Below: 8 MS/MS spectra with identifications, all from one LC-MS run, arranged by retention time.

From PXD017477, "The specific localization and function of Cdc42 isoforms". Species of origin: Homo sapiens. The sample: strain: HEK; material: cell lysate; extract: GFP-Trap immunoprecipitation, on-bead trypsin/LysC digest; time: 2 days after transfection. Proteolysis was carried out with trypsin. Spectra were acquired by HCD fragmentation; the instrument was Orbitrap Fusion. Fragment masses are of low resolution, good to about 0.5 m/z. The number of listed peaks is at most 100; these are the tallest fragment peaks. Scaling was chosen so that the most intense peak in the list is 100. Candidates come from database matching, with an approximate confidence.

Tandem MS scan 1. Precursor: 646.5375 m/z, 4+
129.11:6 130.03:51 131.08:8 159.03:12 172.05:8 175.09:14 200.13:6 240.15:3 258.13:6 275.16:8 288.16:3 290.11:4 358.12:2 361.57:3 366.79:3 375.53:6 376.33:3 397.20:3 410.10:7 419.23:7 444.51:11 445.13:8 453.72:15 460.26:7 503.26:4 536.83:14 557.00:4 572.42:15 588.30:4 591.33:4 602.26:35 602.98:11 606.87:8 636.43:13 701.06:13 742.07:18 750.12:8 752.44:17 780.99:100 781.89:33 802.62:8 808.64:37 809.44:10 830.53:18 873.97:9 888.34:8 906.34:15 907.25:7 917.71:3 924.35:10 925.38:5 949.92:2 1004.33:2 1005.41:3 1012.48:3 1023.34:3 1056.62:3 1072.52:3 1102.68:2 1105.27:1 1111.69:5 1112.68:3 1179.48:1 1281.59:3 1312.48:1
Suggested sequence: HHSWSDSSVGCEQAPEEVSEARR [90%]
Identified fragments: 159.03 imm(W), 175.09 y1, 275.16 b2, 453.72 b8-18(2+), 536.83 y9(2+) or b15(3+), 572.42 y10(2+), 636.43 y11(2+), 701.06 y12(2+), 750.12 b6, 752.44 y13(2+), 780.99 y14(2+), 830.53 y15(2+), 873.97 y16(2+), 906.34 b8-18, 907.25 b8-18+i, 917.71 y17(2+), 924.35 b8, 925.38 b8+i, 1005.41 b9-18, 1023.34 b9, 1072.52 y9, 1111.69 y20(2+), 1312.48 b12

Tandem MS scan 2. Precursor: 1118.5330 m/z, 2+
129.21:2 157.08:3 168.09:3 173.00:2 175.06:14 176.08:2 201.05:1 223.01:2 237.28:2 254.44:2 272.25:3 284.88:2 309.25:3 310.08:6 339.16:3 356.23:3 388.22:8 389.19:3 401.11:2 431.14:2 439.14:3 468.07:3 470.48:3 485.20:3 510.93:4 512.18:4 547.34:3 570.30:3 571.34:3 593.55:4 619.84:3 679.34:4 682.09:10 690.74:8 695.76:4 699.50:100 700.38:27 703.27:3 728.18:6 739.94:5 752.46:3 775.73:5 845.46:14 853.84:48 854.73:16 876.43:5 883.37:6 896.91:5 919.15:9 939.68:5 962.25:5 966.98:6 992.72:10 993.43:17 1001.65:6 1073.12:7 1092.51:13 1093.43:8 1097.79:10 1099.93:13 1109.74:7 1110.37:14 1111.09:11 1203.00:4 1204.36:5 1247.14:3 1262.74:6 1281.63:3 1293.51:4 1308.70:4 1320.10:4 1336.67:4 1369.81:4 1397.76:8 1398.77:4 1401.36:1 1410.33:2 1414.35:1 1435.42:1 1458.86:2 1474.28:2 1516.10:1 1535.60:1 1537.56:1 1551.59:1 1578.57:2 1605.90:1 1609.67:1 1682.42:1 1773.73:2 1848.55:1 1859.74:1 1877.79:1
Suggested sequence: ASLEEPPDGPSAGQATGPGEGRR [90%]
Molecular formula: C91H146N30O36
Identified fragments: 157.08 y1-18, 175.06 y1, 272.25 b3, 388.22 y3, 389.19 y3+i, 401.11 b4, 512.18 b5-18, 690.74 y15-18(2+) or y15-17(2+), 699.50 y15(2+), 728.18 y7, 853.84 y18(2+), 883.37 y9-17, 993.43 b10, 1109.74 prec-18(2+), 1110.37 prec-17(2+), 1336.67 b14, 1397.76 y15, 1398.77 y15+i

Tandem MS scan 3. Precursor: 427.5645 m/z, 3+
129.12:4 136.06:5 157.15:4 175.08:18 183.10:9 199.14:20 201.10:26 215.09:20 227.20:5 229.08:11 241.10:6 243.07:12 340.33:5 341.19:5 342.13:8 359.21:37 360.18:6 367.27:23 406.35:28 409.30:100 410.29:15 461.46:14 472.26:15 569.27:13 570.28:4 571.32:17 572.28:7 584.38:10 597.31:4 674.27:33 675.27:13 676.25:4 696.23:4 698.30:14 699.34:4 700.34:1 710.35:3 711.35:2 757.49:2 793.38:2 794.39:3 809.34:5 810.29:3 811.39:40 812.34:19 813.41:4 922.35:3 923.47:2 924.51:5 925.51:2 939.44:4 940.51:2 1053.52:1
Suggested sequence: LDLQHCVLPSR [90%]
Identified fragments: 157.15 y1-18, 175.08 y1, 201.10 a2, 229.08 b2, 342.13 b3, 359.21 y3, 360.18 y3+i, 406.35 y7(2+), 472.26 y4, 571.32 y5, 572.28 y5+i, 584.38 y10(2+), 674.27 y6, 675.27 y6+i, 710.35 b6, 711.35 b6+i, 793.38 y7-18, 794.39 y7-17, 809.34 b7, 810.29 b7+i, 811.39 y7, 812.34 y7+i, 922.35 b8, 939.44 y8, 940.51 y8+i

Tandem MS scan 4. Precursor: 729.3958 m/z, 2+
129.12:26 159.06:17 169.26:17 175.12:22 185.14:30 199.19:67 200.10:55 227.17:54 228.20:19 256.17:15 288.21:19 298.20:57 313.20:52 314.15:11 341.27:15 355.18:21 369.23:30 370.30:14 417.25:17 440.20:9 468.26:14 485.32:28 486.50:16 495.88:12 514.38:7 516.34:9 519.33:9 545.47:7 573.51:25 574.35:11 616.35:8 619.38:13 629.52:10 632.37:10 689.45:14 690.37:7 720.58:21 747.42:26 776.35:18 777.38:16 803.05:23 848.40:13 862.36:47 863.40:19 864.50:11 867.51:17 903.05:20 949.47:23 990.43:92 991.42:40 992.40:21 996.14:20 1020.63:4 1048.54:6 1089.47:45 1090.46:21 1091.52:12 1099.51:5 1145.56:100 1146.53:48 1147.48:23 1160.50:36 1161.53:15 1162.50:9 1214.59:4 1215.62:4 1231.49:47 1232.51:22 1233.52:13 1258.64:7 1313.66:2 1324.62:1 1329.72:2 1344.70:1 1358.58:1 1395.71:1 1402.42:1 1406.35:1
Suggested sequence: LLAAVQDQCVEIR [90%]
Identified fragments: 175.12 y1, 199.19 a2, 227.17 b2, 288.21 y2, 298.20 b3, 341.27 a4, 369.23 b4, 417.25 y3, 440.20 a5, 468.26 b5, 495.88 y8(2+), 516.34 y4, 545.47 y9(2+), 616.35 y11(2+), 619.38 y5, 720.58 prec-18(2+), 747.42 y6, 862.36 y7, 863.40 y7+i, 990.43 y8, 991.42 y8+i, 1089.47 y9, 1090.46 y9+i, 1160.50 y10, 1161.53 y10+i, 1214.59 y11-17, 1215.62 y11-17+i, 1231.49 y11, 1232.51 y11+i, 1344.70 y12

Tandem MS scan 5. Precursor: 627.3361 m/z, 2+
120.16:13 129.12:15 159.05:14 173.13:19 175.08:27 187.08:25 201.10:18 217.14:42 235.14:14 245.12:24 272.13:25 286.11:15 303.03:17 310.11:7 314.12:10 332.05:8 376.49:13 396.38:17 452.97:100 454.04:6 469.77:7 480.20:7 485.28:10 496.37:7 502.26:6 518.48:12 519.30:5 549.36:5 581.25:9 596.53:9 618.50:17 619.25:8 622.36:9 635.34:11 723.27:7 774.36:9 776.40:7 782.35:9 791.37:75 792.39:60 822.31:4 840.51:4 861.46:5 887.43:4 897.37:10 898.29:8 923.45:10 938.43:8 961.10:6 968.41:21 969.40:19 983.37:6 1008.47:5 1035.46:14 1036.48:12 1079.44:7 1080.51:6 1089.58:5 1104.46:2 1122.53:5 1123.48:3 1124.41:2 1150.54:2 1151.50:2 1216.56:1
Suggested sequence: FSDLRELFAR [99%]
Molecular formula: C57H88N16O16
Identified fragments: 175.08 y1, 217.14 b2-18, 235.14 b2, 332.05 b3-18, 396.38 y6(2+), 452.97 y7(2+), 618.50 prec-18(2+), 619.25 b5, 635.34 y5, 774.36 y6-17, 791.37 y6, 861.46 b7, 887.43 y7-17, 1008.47 b8, 1079.44 b9, 1089.58 y9-17

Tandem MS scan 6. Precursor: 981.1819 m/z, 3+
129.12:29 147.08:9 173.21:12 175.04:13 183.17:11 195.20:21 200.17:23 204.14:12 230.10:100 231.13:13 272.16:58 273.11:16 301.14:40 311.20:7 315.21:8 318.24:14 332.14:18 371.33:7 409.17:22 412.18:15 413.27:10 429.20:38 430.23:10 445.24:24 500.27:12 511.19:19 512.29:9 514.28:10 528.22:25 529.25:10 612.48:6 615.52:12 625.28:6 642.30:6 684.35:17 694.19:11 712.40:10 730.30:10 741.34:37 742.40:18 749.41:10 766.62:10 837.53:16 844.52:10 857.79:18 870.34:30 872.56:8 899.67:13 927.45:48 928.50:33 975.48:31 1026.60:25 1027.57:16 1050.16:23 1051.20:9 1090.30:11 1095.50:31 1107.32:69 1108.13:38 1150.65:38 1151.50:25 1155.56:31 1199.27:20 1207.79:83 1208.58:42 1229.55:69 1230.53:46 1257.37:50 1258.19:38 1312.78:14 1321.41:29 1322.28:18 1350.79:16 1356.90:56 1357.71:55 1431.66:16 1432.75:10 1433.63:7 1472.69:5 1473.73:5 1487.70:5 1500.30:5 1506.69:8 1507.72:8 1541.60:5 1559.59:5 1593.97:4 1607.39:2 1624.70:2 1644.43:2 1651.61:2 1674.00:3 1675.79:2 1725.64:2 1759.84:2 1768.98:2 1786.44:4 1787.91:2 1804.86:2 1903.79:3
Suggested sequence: TQAQVNSPIVTENKYIEVGEGPAALQGK [99%]
Molecular formula: C128H209N35O44
Identified fragments: 129.12 y1-18, 147.08 y1, 204.14 y2, 230.10 b2, 301.14 b3, 315.21 y3-17, 332.14 y3, 371.33 y8(2+), 412.18 b4-17, 429.20 b4, 430.23 b4+i, 445.24 y4, 500.27 a5, 511.19 b5-17, 528.22 b5, 529.25 b5+i, 625.28 b6-17, 642.30 b6, 684.35 y7, 741.34 y8, 742.40 y8+i, 837.53 y16(2+) or b15(2+), 870.34 y9, 927.45 y10, 928.50 y10+i, 975.48 prec-18(3+), 1026.60 y11, 1027.57 y11+i, 1107.32 y21(2+), 1150.65 y22(2+), 1155.56 y12, 1207.79 y23(2+), 1257.37 y24(2+), 1321.41 y25(2+), 1356.90 y26(2+), 1431.66 y14, 1432.75 y14+i, 1903.79 y18

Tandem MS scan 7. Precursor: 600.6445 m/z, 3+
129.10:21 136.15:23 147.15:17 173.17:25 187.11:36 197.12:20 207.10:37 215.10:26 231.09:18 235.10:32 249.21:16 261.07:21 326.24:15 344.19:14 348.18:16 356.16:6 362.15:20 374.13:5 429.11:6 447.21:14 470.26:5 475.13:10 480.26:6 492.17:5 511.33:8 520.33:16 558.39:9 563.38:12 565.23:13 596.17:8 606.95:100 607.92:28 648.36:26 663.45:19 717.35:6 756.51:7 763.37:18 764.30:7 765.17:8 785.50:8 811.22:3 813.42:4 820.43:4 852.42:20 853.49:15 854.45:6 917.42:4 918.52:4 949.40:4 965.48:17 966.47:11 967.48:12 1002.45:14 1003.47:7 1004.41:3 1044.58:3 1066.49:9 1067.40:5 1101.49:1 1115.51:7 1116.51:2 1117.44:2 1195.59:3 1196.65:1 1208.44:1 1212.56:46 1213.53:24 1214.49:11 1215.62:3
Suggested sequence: LTEMIPLCNHPASFVK [90%]
Identified fragments: 129.10 y1-18, 147.15 y1, 187.11 a2, 197.12 b2-18 or y3(2+), 215.10 b2, 326.24 b3-18, 344.19 b3, 447.21 a4, 475.13 b4, 480.26 y4, 558.39 y10(2+), 606.95 y11(2+), 648.36 y6, 663.45 y12(2+), 785.50 y7, 1002.45 y9, 1003.47 y9+i, 1115.51 y10, 1116.51 y10+i, 1195.59 y11-17, 1196.65 y11-17+i, 1212.56 y11, 1213.53 y11+i

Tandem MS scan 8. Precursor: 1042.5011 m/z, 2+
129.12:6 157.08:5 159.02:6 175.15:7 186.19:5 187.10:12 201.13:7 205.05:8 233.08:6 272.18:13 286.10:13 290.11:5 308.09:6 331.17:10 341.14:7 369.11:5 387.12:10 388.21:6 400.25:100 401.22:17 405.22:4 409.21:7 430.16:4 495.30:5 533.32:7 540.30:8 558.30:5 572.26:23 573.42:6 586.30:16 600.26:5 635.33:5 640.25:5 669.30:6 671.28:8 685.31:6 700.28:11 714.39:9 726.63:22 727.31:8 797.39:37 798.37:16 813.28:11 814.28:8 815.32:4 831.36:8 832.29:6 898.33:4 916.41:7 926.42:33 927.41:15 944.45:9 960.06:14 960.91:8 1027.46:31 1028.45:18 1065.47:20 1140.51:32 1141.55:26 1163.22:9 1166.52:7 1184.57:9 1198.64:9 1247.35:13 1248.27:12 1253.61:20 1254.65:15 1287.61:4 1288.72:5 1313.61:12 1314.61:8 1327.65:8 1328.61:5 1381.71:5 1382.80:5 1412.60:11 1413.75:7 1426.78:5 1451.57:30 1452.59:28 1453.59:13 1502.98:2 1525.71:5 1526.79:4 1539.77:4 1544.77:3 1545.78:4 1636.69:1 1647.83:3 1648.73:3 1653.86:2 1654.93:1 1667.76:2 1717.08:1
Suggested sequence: TMGFCYQILTEPNADPRK [90%]
Identified fragments: 129.12 y1-18, 205.05 a2, 233.08 b2, 272.18 b3-18, 286.10 y2-17, 290.11 b3, 400.25 y3, 401.22 y3+i, 409.21 a4, 540.30 b5, 586.30 y5, 685.31 b6-18, 700.28 y6, 797.39 y7, 798.37 y7+i, 813.28 b7-18, 831.36 b7, 832.29 b7+i, 916.41 a8, 926.42 y8, 944.45 b8, 1027.46 y9, 1028.45 y9+i, 1140.51 y10, 1141.55 y10+i, 1253.61 y11, 1254.65 y11+i, 1287.61 b11, 1381.71 y12, 1382.80 y12+i, 1544.77 y13, 1647.83 y14, 1648.73 y14+i, 1667.76 b15-17